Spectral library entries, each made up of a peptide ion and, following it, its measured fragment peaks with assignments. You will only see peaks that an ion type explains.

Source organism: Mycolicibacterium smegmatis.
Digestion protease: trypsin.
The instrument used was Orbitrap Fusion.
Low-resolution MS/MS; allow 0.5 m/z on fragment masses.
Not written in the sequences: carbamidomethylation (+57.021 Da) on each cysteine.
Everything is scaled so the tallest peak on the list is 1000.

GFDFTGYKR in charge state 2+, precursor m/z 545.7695
136.1 [72] = Imm-Y / 175.2 [410] = y1 / 177.1 [1000] = a2 / 205.1 [301] = b2 / 303.3 [87] = y2 /
320.1 [398] = b3 / 443.7 [138] = y7^2 / 466.4 [121] = y3 / 523.3 [651] = y4 / 524.3 [99] = y4+i /
607.4 [107] = y5-NH3 or b6-H2O / 624.4 [620] = y5 / 771.4 [362] = y6 / 886.4 [679] = y7 / 887.4 [214] = y7+i
Conf.: confident, 99%